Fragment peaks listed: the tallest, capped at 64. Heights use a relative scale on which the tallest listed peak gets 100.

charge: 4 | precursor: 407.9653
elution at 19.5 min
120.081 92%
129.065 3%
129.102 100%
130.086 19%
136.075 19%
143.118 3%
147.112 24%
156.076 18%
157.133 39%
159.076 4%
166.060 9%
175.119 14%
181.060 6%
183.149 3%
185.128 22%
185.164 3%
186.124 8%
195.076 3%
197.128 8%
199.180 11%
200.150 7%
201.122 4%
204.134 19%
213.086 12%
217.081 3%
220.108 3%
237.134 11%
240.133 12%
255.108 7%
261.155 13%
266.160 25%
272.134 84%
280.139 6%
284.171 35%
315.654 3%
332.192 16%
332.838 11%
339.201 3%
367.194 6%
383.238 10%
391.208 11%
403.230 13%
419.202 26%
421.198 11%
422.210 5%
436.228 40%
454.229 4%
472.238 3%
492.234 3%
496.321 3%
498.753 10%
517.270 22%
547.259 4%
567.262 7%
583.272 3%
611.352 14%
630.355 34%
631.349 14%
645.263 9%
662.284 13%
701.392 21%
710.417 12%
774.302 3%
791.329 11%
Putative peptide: RDFQDEKVDIVHK (confidence 0.99)
PTMs: none | Precursor error: +0.2 ppm | Intensity explained: 51% | From protein: Eukaryotic translation initiation factor 4C (PHATRDRAFT_8976, B7FP79) | Species: Phaeodactylum tricornutum | Measured neutral mass: 1627.832 Da
Fragment annotation: 147.112 y1+; 284.171 y2+; 383.238 y3+; 496.321 y4+; 611.352 y5+; 710.417 y6+; 272.134 b2+; 419.202 b3+; 547.259 b4+; 662.284 b5+; 791.329 b6+; 567.262 b9++; 129.102 y1-H2O+; 130.086 y1-NH3+; 266.160 y2-H2O+; 255.108 b2-NH3+; 645.263 b5-NH3+; 774.302 b6-NH3+; 391.208 a3+; 472.238 internal DEKV; 120.081 F immonium

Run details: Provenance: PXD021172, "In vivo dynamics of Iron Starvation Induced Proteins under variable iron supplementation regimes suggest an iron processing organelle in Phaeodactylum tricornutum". Species sampled: Phaeodactylum tricornutum. The sample: material: cells. The digesting enzyme was trypsin. Instrument for these spectra: Q Exactive Plus.